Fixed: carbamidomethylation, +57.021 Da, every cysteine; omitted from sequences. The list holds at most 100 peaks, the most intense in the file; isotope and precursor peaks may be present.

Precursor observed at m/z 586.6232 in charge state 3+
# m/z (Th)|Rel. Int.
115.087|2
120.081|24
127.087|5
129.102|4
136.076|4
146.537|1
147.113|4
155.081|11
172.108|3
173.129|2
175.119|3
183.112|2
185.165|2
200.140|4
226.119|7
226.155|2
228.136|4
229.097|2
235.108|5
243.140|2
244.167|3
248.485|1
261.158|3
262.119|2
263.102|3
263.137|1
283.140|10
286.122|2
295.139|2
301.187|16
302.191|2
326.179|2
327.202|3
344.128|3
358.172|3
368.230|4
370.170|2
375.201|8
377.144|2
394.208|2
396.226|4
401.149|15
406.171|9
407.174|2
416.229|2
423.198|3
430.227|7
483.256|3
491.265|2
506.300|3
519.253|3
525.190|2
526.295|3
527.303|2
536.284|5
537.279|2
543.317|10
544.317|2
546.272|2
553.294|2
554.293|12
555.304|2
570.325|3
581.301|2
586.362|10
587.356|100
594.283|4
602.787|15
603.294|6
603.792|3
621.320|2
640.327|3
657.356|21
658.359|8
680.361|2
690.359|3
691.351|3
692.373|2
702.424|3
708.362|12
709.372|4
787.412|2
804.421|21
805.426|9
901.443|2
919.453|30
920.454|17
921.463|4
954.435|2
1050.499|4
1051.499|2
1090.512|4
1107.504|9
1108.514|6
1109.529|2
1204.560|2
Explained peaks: 147.113 is y1+ +K; 244.167 is y2+ +P; 301.187 is y3+ +G; 430.227 is y4+ +E; 543.317 is y5+ +L; 657.356 is y6+ +N; 804.421 is y7+ +F; 919.453 is y8+ +D; 1050.499 is y9+ +M; 1107.504 is y10+ +G; 1204.560 is y11+ +P; 602.787 is y11++; 155.081 is b2+ +GP; 283.140 is b3+ +Q; 396.226 is b4+ +I; 483.256 is b5+ +S; 554.293 is b6+ +A; 708.362 is b8+ +PG; 954.435 is b10+ +MD; 129.102 is y1-H2O+; 226.155 is y2-H2O+; 526.295 is y5-NH3+; 640.327 is y6-NH3+; 787.412 is y7-NH3+; 394.208 is y7-NH3++; 901.443 is y8-H2O+; 594.283 is y11-NH3++; 536.284 is b6-H2O+; 690.359 is b8-H2O+; 691.351 is b8-NH3+; 127.087 is a2+; 368.230 is a4+; 200.140 is int(NL-CO); 226.119 is int(PQ); 228.136 is int(NL); 235.108 is int(DF-CO); 262.119 is int(FN); 263.102 is int(DF); 286.122 is int(PGM); 375.201 is int(FNL); 377.144 is int(DFN); 401.149 is int(PGMD); 120.081 is F immonium; 302.191 is y3+ M+1; 527.303 is y5-NH3+ M+1; 544.317 is y5+ M+1; 603.294 is y11++ M+1; 603.792 is y11++ M+2; 658.359 is y6+ M+1; 709.372 is b8+ M+1; 805.426 is y7+ M+1; 920.454 is y8+ M+1; 921.463 is y8+ M+2; 1051.499 is y9+ M+1; 1108.514 is y10+ M+1
Best match: GPQISAPGMDFNLEGPK [99%]
Precursor mass error: +1.3 ppm | Intensity explained: 65% | Organism: Rattus norvegicus | Neutral mass: 1756.848 Da

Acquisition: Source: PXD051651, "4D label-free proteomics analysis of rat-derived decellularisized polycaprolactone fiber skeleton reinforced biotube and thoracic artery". In terms of species, the sample is from Rattus norvegicus. The study profiles the proteins in two decellularized rat-derived scaffolds to judge their capacity to induce vascular regeneration as vascular grafts. It compares a decellularized polycaprolactone fiber skeleton reinforced biotube with decellularized thoracic artery using label-free proteomics. Recorded for this sample: material: decellularized polycaprolactone fiber reinforced biotube. The proteins had been digested by trypsin. MS2 spectra: HCD, acquired on Orbitrap Fusion.